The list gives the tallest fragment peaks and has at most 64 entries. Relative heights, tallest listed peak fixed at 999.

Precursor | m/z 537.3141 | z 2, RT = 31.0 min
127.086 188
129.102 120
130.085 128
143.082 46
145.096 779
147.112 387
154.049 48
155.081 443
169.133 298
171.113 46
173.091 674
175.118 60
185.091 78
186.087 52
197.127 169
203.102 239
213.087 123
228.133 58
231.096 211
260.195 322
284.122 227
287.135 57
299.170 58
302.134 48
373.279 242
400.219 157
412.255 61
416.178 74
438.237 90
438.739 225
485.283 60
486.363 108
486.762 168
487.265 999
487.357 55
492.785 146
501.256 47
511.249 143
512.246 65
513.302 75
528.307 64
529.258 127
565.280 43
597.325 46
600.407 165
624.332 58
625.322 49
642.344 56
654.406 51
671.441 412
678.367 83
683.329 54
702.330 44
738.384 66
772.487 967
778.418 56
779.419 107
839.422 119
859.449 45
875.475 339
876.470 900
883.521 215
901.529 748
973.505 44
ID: ATETANIILK
Confidence: confident
Formula: C47H84N12O16
Error: +0.8 ppm
Matched intensity: 59%
Bond coverage: 8 of 9
Precursor neutral mass: 1072.614 Da
Residues whose order the peaks leave open: A1-T2
Peak labels: [(129.102, "y1-H2O+"), (130.085, "y1-NH3+"), (145.096, "a2+"), (147.112, "y1+"), (155.081, "b2-H2O+"), (173.091, "b2+"), (186.087, "AN internal"), (203.102, "TE-CO internal"), (213.087, "TE-H2O internal"), (228.133, "NI internal"), (231.096, "TE internal"), (260.195, "y2+"), (284.122, "b3-H2O+"), (287.135, "TAN internal"), (299.170, "ANI internal"), (302.134, "b3+"), (373.279, "y3+"), (400.219, "TANI internal"), (412.255, "ANII internal"), (416.178, "ETAN internal"), (486.363, "y4+"), (492.785, "y9-H2O++"), (528.307, "parent-H2O++"), (600.407, "y5+"), (671.441, "y6+"), (683.329, "b7-H2O+"), (772.487, "y7+"), (883.521, "y8-H2O+"), (901.529, "y8+")]

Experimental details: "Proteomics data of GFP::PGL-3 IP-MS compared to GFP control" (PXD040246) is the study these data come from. The sample was taken from Caenorhabditis elegans. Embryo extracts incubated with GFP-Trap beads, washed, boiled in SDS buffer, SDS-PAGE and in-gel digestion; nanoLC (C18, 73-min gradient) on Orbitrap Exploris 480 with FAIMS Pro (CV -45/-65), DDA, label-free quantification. Conditions of this sample: material: embryos; treatment: heat stress (26 °C); extract: GFP-Trap immunoprecipitation. Digestion of the proteins employed trypsin. Run on Orbitrap Exploris 480, fragmented with HCD.